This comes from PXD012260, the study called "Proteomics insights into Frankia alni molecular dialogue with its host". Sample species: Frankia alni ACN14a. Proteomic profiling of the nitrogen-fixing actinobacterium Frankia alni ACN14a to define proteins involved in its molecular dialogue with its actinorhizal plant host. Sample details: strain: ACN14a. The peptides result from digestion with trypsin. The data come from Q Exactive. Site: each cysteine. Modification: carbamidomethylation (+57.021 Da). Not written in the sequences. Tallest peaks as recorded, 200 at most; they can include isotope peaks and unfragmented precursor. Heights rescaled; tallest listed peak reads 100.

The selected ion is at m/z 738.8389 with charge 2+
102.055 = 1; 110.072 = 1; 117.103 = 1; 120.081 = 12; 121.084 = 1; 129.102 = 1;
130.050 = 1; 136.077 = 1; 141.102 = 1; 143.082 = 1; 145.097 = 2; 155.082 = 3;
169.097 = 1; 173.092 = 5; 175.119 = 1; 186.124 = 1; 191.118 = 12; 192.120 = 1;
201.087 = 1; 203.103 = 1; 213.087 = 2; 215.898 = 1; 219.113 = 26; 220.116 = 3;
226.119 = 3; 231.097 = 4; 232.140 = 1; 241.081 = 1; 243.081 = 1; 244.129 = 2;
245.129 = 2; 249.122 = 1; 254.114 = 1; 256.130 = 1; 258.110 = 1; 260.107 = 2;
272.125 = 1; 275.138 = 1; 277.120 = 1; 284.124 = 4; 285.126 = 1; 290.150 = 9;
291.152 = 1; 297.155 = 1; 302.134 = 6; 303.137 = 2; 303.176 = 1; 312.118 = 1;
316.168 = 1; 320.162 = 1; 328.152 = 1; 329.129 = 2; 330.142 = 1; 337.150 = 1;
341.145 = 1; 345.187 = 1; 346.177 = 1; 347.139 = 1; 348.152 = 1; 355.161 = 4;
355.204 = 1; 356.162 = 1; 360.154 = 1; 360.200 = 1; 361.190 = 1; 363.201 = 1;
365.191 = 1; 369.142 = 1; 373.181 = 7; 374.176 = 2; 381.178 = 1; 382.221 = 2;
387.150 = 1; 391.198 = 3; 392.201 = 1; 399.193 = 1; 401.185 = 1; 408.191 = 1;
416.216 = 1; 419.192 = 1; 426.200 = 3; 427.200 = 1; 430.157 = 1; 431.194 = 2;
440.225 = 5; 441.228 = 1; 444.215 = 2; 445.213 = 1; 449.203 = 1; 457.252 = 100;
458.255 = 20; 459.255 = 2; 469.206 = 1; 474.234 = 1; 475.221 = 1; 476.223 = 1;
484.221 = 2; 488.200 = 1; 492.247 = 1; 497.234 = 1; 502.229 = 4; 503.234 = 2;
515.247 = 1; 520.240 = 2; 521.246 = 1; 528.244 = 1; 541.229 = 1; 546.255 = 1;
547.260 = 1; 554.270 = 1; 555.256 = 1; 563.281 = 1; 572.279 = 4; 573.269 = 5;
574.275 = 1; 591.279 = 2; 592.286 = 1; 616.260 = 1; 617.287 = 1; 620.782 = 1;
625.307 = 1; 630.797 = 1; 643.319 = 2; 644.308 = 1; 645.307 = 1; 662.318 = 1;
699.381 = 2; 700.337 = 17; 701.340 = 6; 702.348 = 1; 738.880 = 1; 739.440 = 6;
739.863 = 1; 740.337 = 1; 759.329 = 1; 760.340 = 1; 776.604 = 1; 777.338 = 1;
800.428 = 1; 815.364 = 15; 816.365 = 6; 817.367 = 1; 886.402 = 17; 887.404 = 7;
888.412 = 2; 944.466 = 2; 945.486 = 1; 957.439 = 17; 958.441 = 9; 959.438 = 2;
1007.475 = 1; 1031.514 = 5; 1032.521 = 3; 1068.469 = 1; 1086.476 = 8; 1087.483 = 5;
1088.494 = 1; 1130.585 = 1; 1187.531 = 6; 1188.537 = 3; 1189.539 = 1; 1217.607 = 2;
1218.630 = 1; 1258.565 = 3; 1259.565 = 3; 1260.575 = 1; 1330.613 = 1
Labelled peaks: y2 +RG at 232.140 | y3 +A at 303.176 | y4 +G at 360.200 | y5 +P at 457.252 | y6 +D at 572.279 | y7 +A at 643.319 | y8 +G at 700.337 | y9 +D at 815.364 | y9(2+) at 408.191 | y10 +A at 886.402 | y11 +A at 957.439 | y12 +E at 1086.476 | y13 +T at 1187.531 | y14 +A at 1258.565 | b2 +FA at 219.113 | b3 +A at 290.150 | b4 +T at 391.198 | b5 +E at 520.240 | b6 +A at 591.279 | b7 +A at 662.318 | b8 +D at 777.338 | y5-NH3 at 440.225 | y6-H2O at 554.270 | y6-NH3 at 555.256 | y7-H2O at 625.307 | y12-H2O at 1068.469 | y14-H2O(2+) at 620.782 | b5-H2O at 502.229 | b6-H2O at 573.269 | b7-H2O at 644.308 | b8-H2O at 759.329 | a2 at 191.118 | a4 at 363.201 | a5 at 492.247 | a6 at 563.281 | internal AA at 143.082 | internal AT-CO at 145.097 | internal PG at 155.082 | internal AT at 173.092 | internal EA at 201.087 | internal TE-CO at 203.103 | internal DP at 213.087 | internal PGA at 226.119 | internal TE at 231.097 | internal AAT at 244.129 | internal EAA-H2O at 254.114 | internal AAD at 258.110 | internal EAA at 272.125 | internal ADP at 284.124 | internal ATE at 302.134 | internal GADP at 341.145 | internal PGAR at 382.221 | internal EAAD at 387.150 | imm E at 102.055 | imm F at 120.081 | imm F isotope at 121.084 | a2 isotope at 192.120 | b2 isotope at 220.116 | internal ADP isotope at 285.126 | b3 isotope at 291.152 | internal ATE isotope at 303.137 | b4 isotope at 392.201 | y5-NH3 isotope at 441.228 | y5 isotope at 458.255 | y5 2nd isotope at 459.255 | b5-H2O isotope at 503.234 | b5 isotope at 521.246 | b6-H2O isotope at 574.275 | b6 isotope at 592.286 | b7-H2O isotope at 645.307 | y8 isotope at 701.340 | y8 2nd isotope at 702.348 | y9 isotope at 816.365 | y9 2nd isotope at 817.367 | y10 isotope at 887.404 | y10 2nd isotope at 888.412 | y11 isotope at 958.441 | y11 2nd isotope at 959.438 | y12 isotope at 1087.483 | y12 2nd isotope at 1088.494 | y13 isotope at 1188.537 | y13 2nd isotope at 1189.539 | y14 isotope at 1259.565 | y14 2nd isotope at 1260.575
Candidate: FAATEAADGADPGARG
Confidence: confident, 99%
Monoisotopic mass: 1475.6641 Da
Bond coverage: 13 of 15
Organism: Frankia alni
Further peaks fit a co-eluting peptide: VCSVSGSTPAENIR (2+, m/z 738.86): y1 at 175.119 | b2 at 260.107 | b3 at 347.139 | y6 at 699.381 | y7 at 800.428 | y10 at 1031.514 | y11 at 1130.585 | y12 at 1217.607